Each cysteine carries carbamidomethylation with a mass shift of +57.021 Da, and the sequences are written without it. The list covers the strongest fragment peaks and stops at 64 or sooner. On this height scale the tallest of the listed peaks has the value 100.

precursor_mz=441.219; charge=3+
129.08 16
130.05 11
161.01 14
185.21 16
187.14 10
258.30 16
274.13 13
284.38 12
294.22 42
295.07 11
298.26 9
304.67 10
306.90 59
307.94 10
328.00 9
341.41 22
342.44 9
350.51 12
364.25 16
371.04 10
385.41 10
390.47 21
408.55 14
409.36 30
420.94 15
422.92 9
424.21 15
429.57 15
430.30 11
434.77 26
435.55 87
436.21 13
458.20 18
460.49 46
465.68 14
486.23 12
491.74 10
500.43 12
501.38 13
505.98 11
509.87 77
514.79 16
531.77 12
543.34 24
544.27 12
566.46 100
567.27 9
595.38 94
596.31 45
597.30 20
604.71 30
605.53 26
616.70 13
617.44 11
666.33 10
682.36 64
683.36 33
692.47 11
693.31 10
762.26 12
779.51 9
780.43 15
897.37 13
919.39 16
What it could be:
#1 LKDWPSGEDFK 0.99
Modifications: none
Elemental formula: C61H88N14O19
Theoretical neutral mass: 1320.6350 Da
Intensity explained: 37%
Source protein: Probable JmjC domain-containing histone demethylation protein 2C (JMJD1C, Q15652)
Location: 2261-2271
Taxon: Homo sapiens
Precursor neutral mass: 1320.635 Da
Identified fragments:
ion	m/z
y2+	294.22
y3+	409.36
y5+	595.38
y5++	298.26
y6+	682.36
y7+	779.51
y7++	390.47
y10++	604.71
b4+	543.34
b6++	364.25
b9++	514.79
precursor-H2O+++	435.55
y5+ 13C	596.31
y6+ 13C	683.36

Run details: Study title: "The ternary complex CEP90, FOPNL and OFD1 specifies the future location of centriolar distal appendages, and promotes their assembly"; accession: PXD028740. This sample is of Homo sapiens origin. Centrosome-nucleus complexes, streptavidin pull-down of biotinylated proteins, short SDS gel plug, trypsin in-gel digestion, ZipTip desalting; nano-LC C18, Orbitrap Fusion, HCD with ion trap MS/MS, label-free quantification. Sample conditions: strain: HEK293 Flp-In T-REx; material: centrosome-nucleus complexes; extract: streptavidin pull-down (BioID). Digestion of the proteins employed trypsin. Instrument = Orbitrap Fusion; fragmentation = CID. The fragment scans are low resolution (about ±0.5 m/z).